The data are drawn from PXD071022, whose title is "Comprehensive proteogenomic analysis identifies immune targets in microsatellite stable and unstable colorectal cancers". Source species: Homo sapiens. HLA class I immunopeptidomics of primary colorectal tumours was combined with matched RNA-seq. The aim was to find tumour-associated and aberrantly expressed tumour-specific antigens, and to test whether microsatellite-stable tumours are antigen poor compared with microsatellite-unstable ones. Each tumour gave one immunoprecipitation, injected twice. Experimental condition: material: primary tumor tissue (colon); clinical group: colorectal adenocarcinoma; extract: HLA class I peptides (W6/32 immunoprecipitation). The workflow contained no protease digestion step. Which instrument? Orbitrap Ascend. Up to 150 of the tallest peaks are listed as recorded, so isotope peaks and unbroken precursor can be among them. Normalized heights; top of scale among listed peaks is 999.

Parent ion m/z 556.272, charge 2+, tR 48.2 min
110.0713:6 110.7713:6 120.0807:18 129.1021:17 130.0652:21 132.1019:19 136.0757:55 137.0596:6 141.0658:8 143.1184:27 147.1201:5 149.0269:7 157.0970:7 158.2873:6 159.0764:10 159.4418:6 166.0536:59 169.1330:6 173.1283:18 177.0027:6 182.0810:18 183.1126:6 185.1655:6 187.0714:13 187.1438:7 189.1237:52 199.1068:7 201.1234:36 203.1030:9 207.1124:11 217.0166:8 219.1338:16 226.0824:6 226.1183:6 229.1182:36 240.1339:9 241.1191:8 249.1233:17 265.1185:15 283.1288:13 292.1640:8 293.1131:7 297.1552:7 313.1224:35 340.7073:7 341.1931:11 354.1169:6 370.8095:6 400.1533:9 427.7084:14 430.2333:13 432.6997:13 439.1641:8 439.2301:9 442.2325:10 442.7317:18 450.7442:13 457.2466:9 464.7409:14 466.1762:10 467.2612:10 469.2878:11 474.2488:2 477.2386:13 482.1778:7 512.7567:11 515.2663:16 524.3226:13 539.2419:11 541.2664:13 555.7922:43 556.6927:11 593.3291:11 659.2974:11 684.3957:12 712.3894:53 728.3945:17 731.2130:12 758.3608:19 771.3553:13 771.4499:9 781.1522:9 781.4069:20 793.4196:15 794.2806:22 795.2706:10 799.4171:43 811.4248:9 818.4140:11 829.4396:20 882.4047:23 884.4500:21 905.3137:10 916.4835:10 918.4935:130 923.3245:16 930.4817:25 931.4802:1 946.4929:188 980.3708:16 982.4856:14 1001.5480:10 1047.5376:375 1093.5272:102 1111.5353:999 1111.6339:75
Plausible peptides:
1. SPRKGWSFM[Oxidation] (99%)
Modified residues: oxidation on M9
Theoretical neutral mass: 1110.5280 Da
Bond coverage: 6 of 8
Organism: Homo sapiens
Observed mass: 1110.529 Da
Fragment assignments:
166.0536 → y1
313.1224 → y2
400.1533 → y3
771.3553 → y6
512.7567 → y8 2+
341.1931 → b3
469.2878 → b4
712.3894 → b6
799.4171 → b7
946.4929 → b8
249.1233 → y2-CH4SO
781.4069 → b7-H2O
464.7409 → b8-H2O 2+
157.0970 → a2
684.3957 → a6
918.4935 → a8
1111.5353 → parent
120.0807 → imm. F